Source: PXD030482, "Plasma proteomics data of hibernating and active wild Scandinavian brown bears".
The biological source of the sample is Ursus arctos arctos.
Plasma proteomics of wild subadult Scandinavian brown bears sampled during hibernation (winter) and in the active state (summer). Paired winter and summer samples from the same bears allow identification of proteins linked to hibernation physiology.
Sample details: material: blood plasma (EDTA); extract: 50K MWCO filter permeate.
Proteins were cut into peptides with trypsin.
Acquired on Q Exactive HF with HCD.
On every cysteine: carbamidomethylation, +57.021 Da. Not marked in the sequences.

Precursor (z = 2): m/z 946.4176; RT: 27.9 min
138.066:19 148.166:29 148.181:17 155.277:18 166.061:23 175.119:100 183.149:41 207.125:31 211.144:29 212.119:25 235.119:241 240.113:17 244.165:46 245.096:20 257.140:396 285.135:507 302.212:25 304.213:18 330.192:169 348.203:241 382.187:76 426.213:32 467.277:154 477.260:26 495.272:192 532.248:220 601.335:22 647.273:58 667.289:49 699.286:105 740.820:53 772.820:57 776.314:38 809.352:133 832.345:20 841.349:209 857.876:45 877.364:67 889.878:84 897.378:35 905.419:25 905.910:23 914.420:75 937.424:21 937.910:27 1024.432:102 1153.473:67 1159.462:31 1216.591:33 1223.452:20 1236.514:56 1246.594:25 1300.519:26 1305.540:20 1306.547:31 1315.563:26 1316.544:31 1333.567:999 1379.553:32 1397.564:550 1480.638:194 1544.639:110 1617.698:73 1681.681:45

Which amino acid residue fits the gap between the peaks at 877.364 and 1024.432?
Measured gap 147.068 versus residue mass 147.068: a match to phenylalanine (F).

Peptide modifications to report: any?
Yes, specifically oxidation on M6.

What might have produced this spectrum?
LPHFPM[Oxidation]EFTEDNQDR
Confidence: 99%

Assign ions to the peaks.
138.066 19 unassigned
148.166 29 unassigned
148.181 17 unassigned
155.277 18 unassigned
166.061 23 unassigned
175.119 100 y1
183.149 41 a2
207.125 31 int PH-CO
211.144 29 b2
212.119 25 unassigned
235.119 241 int PH
240.113 17 unassigned
244.165 46 unassigned
245.096 20 int PM[Oxidation]
257.140 396 int HF-CO
285.135 507 int HF
302.212 25 unassigned
304.213 18 unassigned
330.192 169 b3-H2O
348.203 241 b3
382.187 76 int PHF
426.213 32 unassigned
467.277 154 a4
477.260 26 b4-H2O
495.272 192 b4
532.248 220 y4
601.335 22 unassigned
647.273 58 y5
667.289 49 y11-CH4SO^2+
699.286 105 y11^2+
740.820 53 y12-CH4SO^2+
772.820 57 y12^2+
776.314 38 y6
809.352 133 y13-CH4SO^2+
832.345 20 y13-H2O^2+
841.349 209 y13^2+
857.876 45 y14-CH4SO^2+
877.364 67 y7
889.878 84 y14^2+
897.378 35 unassigned
905.419 25 unassigned
905.910 23 unassigned
914.420 75 precursor-CH4SO^2+
937.424 21 unassigned
937.910 27 precursor-NH3^2+
1024.432 102 y8
1153.473 67 y9
1159.462 31 unassigned
1216.591 33 unassigned
1223.452 20 unassigned
1236.514 56 y10-CH4SO
1246.594 25 unassigned
1300.519 26 y10
1305.540 20 unassigned
1306.547 31 unassigned
1315.563 26 unassigned
1316.544 31 unassigned
1333.567 999 y11-CH4SO
1379.553 32 y11-H2O
1397.564 550 y11
1480.638 194 y12-CH4SO
1544.639 110 y12
1617.698 73 y13-CH4SO
1681.681 45 y13

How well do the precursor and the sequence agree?
By calculation the m/z is 946.4176, which means an error of 0.0 ppm.